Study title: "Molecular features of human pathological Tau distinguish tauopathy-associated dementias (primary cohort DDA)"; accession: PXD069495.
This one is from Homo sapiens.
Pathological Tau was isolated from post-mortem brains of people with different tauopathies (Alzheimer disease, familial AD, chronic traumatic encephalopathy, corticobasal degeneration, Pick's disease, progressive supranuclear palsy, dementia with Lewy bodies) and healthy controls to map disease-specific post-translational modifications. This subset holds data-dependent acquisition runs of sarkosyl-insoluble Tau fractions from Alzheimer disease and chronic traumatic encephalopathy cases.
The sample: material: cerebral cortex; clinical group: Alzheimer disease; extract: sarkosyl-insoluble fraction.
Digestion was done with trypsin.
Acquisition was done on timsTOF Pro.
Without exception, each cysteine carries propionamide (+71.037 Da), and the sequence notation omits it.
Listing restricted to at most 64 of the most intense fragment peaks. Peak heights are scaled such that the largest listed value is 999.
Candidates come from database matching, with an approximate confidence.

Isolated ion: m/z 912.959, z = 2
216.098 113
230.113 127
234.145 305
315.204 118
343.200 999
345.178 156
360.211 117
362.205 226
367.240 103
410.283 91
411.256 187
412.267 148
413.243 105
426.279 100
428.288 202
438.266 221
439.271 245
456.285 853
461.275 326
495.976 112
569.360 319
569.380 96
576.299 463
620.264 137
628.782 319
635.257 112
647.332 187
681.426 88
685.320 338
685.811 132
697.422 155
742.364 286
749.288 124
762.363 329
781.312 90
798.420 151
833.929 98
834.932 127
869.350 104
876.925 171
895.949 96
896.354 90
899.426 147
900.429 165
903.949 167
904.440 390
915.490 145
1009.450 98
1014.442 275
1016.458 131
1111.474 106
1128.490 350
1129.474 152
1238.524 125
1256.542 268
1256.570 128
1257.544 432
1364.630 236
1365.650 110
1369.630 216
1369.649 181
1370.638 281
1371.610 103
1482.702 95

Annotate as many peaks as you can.
y(2) +SK (234.145) | y(3) +Q (362.205) | y(4) +V (461.275) | y(5) +D (576.299) | y(6) +A (647.332) | y(7) +N(deam) (762.363) | y(8) +H (899.426) | y(9) +D (1014.442) | y(10) +N (1128.490) | y(11) +Q (1256.542) | y(11)^2 (628.782) | y(12) +L (1369.630) | y(12)^2 (685.320) | y(13) +L (1482.702) | y(14)^2 +L (798.420) | y(15)^2 +A (833.929) | b(3) +SAA (230.113) | b(4) +L (343.200) | b(5) +L (456.285) | b(6) +L (569.360) | b(7) +Q (697.422) | b(13) (1364.630) | y(3)-17 (345.178) | y(10)-17 (1111.474) | y(11)-18 (1238.524) | y(11)-17^2 (620.264) | b(5)-18 (438.266) | a(4) (315.204) | a(5) (428.288) | p-18^2 (903.949) | p-17^2 (904.440) | int(QS) (216.098) | y(8)+i (900.429) | y(12)+i (1370.638)

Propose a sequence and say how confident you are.
SAALLLQNDHN(deam)ADVQSK [99%]

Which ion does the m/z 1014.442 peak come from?
The ion at m/z 1014.442 is y(9), corresponding to the last 9 residues (DHNADVQSK), charge 1+.

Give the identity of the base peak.
The peak at m/z 343.200 comes from b(4), that is, the first 4 residues (SAAL), charge 1+.

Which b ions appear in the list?
b3, b4, b5, b6, b7 and b13.

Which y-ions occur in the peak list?
y2, y3, y4, y5, y6, y7, y8, y9, y10, y11, y12, y13, y14 and y15.